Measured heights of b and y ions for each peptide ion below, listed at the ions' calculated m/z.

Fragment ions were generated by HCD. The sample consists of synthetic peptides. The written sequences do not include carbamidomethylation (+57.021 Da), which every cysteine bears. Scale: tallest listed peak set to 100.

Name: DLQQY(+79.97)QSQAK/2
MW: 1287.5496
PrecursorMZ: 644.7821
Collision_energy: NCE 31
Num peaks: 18
147.113 22 y1+
218.150 38 y2+
229.118 48 b2+
346.208 14 y3+
357.177 24 b3+
433.241 54 y4+
466.697 4 y7++
485.235 6 b4+
530.727 29 y8++
561.299 34 y5+
587.269 4 y9++
728.265 7 b5+
804.329 100 y6+
856.324 1 b6+
932.387 77 y7+
943.356 4 b7+
1060.446 5 y8+
1071.414 1 b8+

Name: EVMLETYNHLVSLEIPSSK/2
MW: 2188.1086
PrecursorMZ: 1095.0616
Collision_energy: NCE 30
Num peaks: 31
147.113 2 y1+
229.118 12 b2+
234.145 11 y2+
321.177 6 y3+
360.159 12 b3+
418.230 100 y4+
473.243 3 b4+
531.314 14 y5+
602.285 3 b5+
660.356 5 y6+
703.333 2 b6+
773.440 2 y7+
794.422 3 y14++
858.944 2 y15++
860.472 11 y8+
915.486 2 y16++
959.541 7 y9+
980.439 1 b8+
981.006 4 y17++
1117.498 7 b9+
1209.684 4 y11+
1230.582 7 b10+
1323.727 4 y12+
1329.651 9 b11+
1416.683 2 b12+
1486.790 2 y13+
1529.767 2 b13+
1587.838 3 y14+
1658.809 7 b14+
1716.880 1 y15+
1771.894 5 b15+

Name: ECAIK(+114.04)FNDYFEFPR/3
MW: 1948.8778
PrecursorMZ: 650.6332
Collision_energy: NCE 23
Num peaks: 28
175.119 6 y1+
272.172 18 y2+
290.081 19 b2+
348.179 17 y5++
361.118 17 b3+
419.240 39 y3+
429.711 10 y6++
474.202 10 b4+
487.224 3 y7++
544.246 6 y8++
546.743 5 b8++
548.283 69 y4+
617.780 19 y9++
628.274 6 b9++
695.351 100 y5+
701.808 2 b10++
716.340 4 b5+
738.849 75 y10++
795.391 24 y11++
830.910 43 y12++
858.414 27 y6+
863.408 2 b6+
910.925 2 y13++
973.441 17 y7+
1087.484 7 y8+
1092.478 3 b8+
1234.553 5 y9+
1255.541 2 b9+

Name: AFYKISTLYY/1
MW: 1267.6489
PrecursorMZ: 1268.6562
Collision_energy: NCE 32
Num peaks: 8
219.113 33 b2+
382.176 53 b3+
510.271 32 b4+
623.355 100 b5+
710.387 30 b6+
811.435 32 b7+
924.519 24 b8+
1087.582 12 b9+

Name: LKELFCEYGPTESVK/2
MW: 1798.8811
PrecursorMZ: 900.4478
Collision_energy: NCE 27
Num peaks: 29
147.113 29 y1+
242.186 60 b2+
246.181 12 y2+
333.213 34 y3+
371.229 78 b3+
462.256 10 y4+
484.313 31 b4+
631.381 30 b5+
658.795 3 y11++
660.356 30 y6+
717.378 84 y7+
734.345 4 b12++
777.861 5 b13++
779.858 4 y13++
791.412 11 b6+
843.906 43 y14++
880.441 58 y8+
920.455 19 b7+
1009.484 39 y9+
1083.518 22 b8+
1140.539 10 b9+
1169.514 100 y10+
1316.583 94 y11+
1338.640 5 b11+
1429.667 44 y12+
1467.682 9 b12+
1554.714 6 b13+
1558.709 73 y13+
1653.783 7 b14+

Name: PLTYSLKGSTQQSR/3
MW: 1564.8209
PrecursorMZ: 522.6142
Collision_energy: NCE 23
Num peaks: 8
211.144 18 b2+
312.192 4 b3+
446.236 2 y8++
546.294 7 y10++
627.826 16 y11++
678.349 100 y12++
734.891 18 y13++
763.369 7 y7+

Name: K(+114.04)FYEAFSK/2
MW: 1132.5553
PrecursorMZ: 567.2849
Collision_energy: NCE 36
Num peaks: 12
147.113 32 y1+
234.145 70 y2+
381.213 39 y3+
390.214 10 b2+
452.250 50 y4+
553.277 10 b3+
581.293 31 y5+
682.320 5 b4+
744.356 100 y6+
753.357 11 b5+
891.425 59 y7+
900.425 5 b6+

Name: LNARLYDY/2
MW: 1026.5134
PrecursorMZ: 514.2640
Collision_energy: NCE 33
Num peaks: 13
182.081 82 y1+
228.134 22 b2+
297.108 40 y2+
299.171 3 b3+
423.727 3 b7++
455.272 25 b4+
460.171 2 y3+
568.357 18 b5+
729.357 13 y5+
731.420 45 b6+
800.394 80 y6+
846.447 98 b7+
914.437 100 y7+

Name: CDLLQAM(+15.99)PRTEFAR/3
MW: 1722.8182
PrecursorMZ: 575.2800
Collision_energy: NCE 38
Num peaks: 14
175.119 34 y1+
246.156 1 y2+
276.065 100 b2+
389.149 41 b3+
393.224 15 y3+
438.738 20 y7++
512.256 2 y8++
522.267 4 y4+
547.774 14 y9++
611.803 23 y10++
623.315 9 y5+
668.346 18 y11++
724.888 9 y12++
782.401 2 y13++

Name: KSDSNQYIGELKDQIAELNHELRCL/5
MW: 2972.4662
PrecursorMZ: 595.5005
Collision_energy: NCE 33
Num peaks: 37
132.102 7 y1+
216.134 2 b2+
266.622 9 b5++
292.133 5 y2+
330.651 14 b6++
331.161 9 b3+
412.183 5 b7++
414.213 16 y6++
418.193 6 b4+
448.234 7 y3+
471.235 7 y7++
527.777 7 y8++
532.236 10 b5+
561.318 12 y4+
580.302 12 y14+++
592.298 6 y9++
617.996 20 y15+++
627.817 15 y10++
660.295 58 b6+
661.011 4 y16+++
680.018 100 y17+++
684.359 10 y11++
690.360 14 y5+
717.712 38 y18+++
739.860 6 b13++
748.388 6 y12++
772.067 7 y19+++
805.901 21 y13++
823.358 23 b7+
827.419 10 y6+
869.949 12 y14++
926.491 5 y15++
941.462 7 y7+
1019.523 4 y17++
1054.546 2 y8+
1183.589 2 y9+
1254.626 2 y10+

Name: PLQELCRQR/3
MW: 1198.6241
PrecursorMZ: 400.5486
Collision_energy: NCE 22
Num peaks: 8
175.119 1 y1+
211.144 8 b2+
339.203 2 b3+
366.700 5 y5++
431.222 9 y6++
468.245 2 b4+
495.251 100 y7++
551.793 87 y8++

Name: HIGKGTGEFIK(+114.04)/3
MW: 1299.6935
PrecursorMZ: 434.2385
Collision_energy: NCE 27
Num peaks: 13
251.150 51 b2+
261.156 47 y1+
374.240 6 y2+
390.704 20 b8++
436.267 9 b4+
464.238 92 b9++
497.272 11 y8++
520.780 100 b10++
594.336 94 b6+
780.400 14 b8+
808.420 9 y6+
927.468 46 b9+
1040.552 8 b10+

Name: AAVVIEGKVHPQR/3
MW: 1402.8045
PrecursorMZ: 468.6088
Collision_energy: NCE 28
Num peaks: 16
143.081 13 b2+
175.119 2 y1+
242.150 29 b3+
341.218 7 b4+
400.230 25 y3+
411.241 24 y7++
475.762 37 y8++
532.304 100 y9++
537.289 17 y4+
581.838 90 y10++
631.372 37 y11++
636.358 12 y5+
666.891 2 y12++
764.453 2 y6+
821.474 6 y7+
950.517 6 y8+

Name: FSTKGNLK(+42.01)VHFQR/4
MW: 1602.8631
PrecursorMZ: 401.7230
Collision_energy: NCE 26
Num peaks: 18
175.119 4 y1+
235.108 5 b2+
294.156 5 y4++
303.178 4 y2+
343.690 4 y5++
423.579 26 y10+++
428.743 9 y6++
450.246 13 y3+
457.261 27 y11+++
485.285 7 y7++
486.272 100 y12+++
542.307 5 y8++
570.817 51 y9++
587.305 17 y4+
634.865 28 y10++
686.373 13 y5+
856.479 5 y6+
969.563 1 y7+